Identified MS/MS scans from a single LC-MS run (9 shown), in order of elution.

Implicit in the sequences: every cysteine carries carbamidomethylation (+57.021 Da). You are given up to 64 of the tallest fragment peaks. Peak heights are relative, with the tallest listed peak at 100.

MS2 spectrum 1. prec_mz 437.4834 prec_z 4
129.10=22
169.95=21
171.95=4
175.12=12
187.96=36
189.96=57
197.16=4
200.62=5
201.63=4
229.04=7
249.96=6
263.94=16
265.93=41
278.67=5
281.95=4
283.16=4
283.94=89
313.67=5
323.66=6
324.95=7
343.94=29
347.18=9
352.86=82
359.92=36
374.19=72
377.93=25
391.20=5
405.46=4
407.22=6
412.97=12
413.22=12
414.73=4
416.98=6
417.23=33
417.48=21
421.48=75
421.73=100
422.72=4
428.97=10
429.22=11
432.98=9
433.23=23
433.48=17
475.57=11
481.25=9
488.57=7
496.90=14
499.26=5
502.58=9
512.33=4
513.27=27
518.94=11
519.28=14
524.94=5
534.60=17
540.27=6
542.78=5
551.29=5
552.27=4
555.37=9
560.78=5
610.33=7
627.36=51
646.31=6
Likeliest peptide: KLGGRDSRSGSPM[Oxidation]ARR (90%)
Explained intensity: 35% | Stretches of unproven order: G3-R5, S7-S11, P12-M13, A14-R15
Interpreted peaks:
y1: 175.12
y3^2+: 201.63
y10^3+: 374.19
y14^3+: 502.58
y15^3+: 540.27
y15^4+: 405.46
b5: 512.33
b6: 627.36
b11^2+: 551.29
b15^3+: 524.94
y10-NH3^2+: 552.27
b6-NH3: 610.33
b10-NH3^2+: 499.26
b11-NH3^2+: 542.78
p-CH4SO^4+: 421.48
p-H2O^4+: 432.98
p-NH3^4+: 433.23
p-CH4SO^4+ M+1: 421.73
p-NH3^4+ M+1: 433.48

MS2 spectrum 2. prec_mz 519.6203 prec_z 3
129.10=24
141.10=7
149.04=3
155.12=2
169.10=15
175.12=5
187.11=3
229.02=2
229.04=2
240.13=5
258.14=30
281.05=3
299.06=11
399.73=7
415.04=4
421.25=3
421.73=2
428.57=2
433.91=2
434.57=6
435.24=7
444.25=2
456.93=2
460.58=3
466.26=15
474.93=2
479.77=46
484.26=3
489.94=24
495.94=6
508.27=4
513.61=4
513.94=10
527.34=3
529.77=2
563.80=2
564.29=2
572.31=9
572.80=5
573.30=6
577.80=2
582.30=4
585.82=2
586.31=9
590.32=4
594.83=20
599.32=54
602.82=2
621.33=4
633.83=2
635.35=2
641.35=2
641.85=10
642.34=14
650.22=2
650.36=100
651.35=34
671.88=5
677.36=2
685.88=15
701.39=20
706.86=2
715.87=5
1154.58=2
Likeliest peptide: KQRADSRESLKPAA (90%)
Explained intensity: 53% | Stretches of unproven order: K1-R3, A4-D5, S6-R7, E8-S9, P12-A14
Interpreted peaks:
y3: 258.14
y9^2+: 479.77
y11^2+: 572.80
b5: 599.32
b7^2+: 421.73
b9^2+: 529.77
b10^2+: 586.31
b11^2+: 650.36
y11-H2O^2+: 563.80
y11-NH3^2+: 564.29
b2-NH3: 240.13
b5-NH3: 582.30
b10-NH3: 1154.58
b10-NH3^2+: 577.80
b11-H2O^2+: 641.35
b11-NH3^2+: 641.85
p-H2O^3+: 513.61
p-NH3^3+: 513.94
internal PA-CO: 141.10
internal PA: 169.10
b11-NH3^2+ M+1: 642.34

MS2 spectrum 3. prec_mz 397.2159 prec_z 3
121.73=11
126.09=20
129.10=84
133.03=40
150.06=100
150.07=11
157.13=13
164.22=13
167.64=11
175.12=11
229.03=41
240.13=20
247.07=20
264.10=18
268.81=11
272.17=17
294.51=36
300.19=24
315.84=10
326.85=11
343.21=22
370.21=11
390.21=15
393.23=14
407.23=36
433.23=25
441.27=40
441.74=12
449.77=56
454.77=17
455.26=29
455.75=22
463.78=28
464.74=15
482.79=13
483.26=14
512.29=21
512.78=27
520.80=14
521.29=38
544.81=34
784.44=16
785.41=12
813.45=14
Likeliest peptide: KEKGGKNAINM (90%)
Explained intensity: 31% | Stretches of unproven order: K1-A8
Interpreted peaks:
y1: 150.06
y2: 264.10
b8: 813.45
b8^2+: 407.23
b9^2+: 463.78
b10^2+: 520.80
y2-NH3: 247.07
b2-H2O: 240.13
b5-NH3: 483.26
b9-H2O^2+: 454.77
b9-NH3^2+: 455.26
b10-NH3^2+: 512.29

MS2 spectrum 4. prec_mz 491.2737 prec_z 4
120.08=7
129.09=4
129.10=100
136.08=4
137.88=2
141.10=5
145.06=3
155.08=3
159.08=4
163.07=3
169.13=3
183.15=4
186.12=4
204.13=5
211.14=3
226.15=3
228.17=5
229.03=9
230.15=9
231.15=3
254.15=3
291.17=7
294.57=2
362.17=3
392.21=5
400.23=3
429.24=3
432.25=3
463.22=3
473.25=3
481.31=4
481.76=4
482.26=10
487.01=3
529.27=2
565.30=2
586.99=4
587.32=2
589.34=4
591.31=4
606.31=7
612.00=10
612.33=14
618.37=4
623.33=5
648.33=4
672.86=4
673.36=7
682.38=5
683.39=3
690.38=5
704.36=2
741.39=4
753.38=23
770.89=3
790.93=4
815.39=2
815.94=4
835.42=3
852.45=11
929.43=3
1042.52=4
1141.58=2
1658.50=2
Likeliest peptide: KPGVVHVIDVDRGEEKKG (90%)
Explained intensity: 20% | Stretches of unproven order: G3-V4, I8-E15, K17-G18
Interpreted peaks:
y2: 204.13
y11^2+: 623.33
y12^2+: 672.86
y13^2+: 741.39
y14^2+: 790.93
y17^3+: 612.00
b2: 226.15
b5: 481.31
b6: 618.37
b15^2+: 815.94
b16^3+: 586.99
y2-H2O: 186.12
p-NH3^4+: 487.01
y17^3+ M+1: 612.33
y12^2+ M+1: 673.36
Probable co-eluting peptide: KVFDVTKGS (2+), giving y2 163.07, b2 228.17, y3 291.17, y4 392.21, y6 606.31, b6 690.38, y7 753.38, y8 852.45

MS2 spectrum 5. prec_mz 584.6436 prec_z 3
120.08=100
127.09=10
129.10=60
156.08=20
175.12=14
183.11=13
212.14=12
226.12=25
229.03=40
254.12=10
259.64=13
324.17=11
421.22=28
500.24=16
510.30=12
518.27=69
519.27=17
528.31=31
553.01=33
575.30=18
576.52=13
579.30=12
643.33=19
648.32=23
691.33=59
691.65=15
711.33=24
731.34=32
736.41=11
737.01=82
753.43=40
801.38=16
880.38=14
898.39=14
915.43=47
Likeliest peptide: KAQSLPQPQQQPPPAH (90%)
Explained intensity: 25% | Stretches of unproven order: K1-L5, P6-Q7, P8-Q11, P14-A15
Interpreted peaks:
y1: 156.08
y3: 324.17
y4: 421.22
y5: 518.27
y5^2+: 259.64
b5: 528.31
b7: 753.43
b2-NH3: 183.11
b5-H2O: 510.30
b7-NH3: 736.41

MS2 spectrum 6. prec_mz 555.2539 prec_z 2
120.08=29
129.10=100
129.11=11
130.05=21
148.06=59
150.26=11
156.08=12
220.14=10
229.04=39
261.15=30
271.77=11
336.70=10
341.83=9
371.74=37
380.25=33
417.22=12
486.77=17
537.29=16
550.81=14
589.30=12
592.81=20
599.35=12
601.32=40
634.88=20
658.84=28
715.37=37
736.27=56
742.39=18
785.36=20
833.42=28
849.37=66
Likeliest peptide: KM[Oxidation]SDEEILE (90%)
Explained intensity: 28% | Stretches of unproven order: K1-E6
Interpreted peaks:
y1: 148.06
y2: 261.15
b6: 736.27
b7: 849.37
y1-H2O: 130.05

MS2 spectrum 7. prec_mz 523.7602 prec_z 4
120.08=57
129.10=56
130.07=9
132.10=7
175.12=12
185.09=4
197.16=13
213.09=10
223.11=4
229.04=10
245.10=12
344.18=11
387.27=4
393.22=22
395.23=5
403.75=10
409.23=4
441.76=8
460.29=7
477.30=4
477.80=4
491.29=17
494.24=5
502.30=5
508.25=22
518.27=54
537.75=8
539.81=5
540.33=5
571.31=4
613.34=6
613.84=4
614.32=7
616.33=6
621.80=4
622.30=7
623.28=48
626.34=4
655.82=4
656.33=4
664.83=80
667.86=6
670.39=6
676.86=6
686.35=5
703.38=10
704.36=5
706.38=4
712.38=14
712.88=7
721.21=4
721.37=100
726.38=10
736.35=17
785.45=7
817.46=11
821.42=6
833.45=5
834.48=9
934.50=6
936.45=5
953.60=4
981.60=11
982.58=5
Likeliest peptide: KEARNSWDSPAFSNDVIR (90%)
Explained intensity: 14% | Stretches of unproven order: K1-S6, W7-D8, P10-A11, V16-I17
Interpreted peaks:
y1: 175.12
y3: 387.27
y4: 502.30
y5: 616.33
y6: 703.38
b6: 686.35
b8^2+: 494.24
b9^2+: 537.75
b11^2+: 621.80
immonium F: 120.08

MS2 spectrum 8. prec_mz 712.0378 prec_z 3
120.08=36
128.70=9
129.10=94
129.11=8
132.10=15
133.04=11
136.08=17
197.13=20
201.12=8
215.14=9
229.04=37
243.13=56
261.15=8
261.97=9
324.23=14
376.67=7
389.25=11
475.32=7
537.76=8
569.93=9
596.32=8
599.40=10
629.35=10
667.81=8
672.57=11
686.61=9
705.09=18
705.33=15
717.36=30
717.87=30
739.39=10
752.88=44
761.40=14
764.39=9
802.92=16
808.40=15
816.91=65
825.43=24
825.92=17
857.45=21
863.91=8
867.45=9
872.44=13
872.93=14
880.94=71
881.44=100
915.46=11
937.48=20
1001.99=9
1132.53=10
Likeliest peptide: KLGCGLLDYREQAQQIEL (90%)
Explained intensity: 51% | Stretches of unproven order: K1-L6, L7-D8, Y9-Q12
Interpreted peaks:
y1: 132.10
y2: 261.15
b6: 629.35
b8: 857.45
b12^2+: 717.36
b13^2+: 752.88
b14^2+: 816.91
b15^2+: 880.94
b16^2+: 937.48
b17^2+: 1001.99
y2-H2O: 243.13
b14-NH3^2+: 808.40
b15-NH3^2+: 872.44
immonium C(cam): 133.04
immonium Y: 136.08
b12^2+ M+1: 717.87
b15^2+ M+1: 881.44

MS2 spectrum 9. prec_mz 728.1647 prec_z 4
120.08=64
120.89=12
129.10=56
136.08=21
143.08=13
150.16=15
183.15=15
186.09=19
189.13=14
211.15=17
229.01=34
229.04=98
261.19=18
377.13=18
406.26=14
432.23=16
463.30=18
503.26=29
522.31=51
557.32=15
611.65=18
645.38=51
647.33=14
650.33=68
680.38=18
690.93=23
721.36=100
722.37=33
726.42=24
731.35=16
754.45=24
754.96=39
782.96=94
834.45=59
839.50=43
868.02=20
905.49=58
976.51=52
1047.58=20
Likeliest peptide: GRLDGKVIILTAAAQGIGQAAALAFAREGA (90%)
Explained intensity: 59% | Stretches of unproven order: G1-V7, I9-Q15, I17-G18, Q19-A20, R27-A30
Interpreted peaks:
y4: 432.23
y5: 503.26
y6: 650.33
y7: 721.36
y8: 834.45
y9: 905.49
y10: 976.51
b7: 726.42
b8: 839.50
b15^2+: 754.45
b16^2+: 782.96
b16^3+: 522.31
b18^2+: 868.02
b20^3+: 645.38
internal AA: 143.08
internal QG: 186.09
immonium F: 120.08

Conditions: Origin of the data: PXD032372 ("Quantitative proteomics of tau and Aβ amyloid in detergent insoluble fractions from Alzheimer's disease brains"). Sample species: Homo sapiens. Experimental condition: material: frontal cortex; clinical group: Alzheimer's disease. Proteolysis was carried out with Lys-N. Fragment spectra were generated by HCD and measured on Orbitrap Eclipse.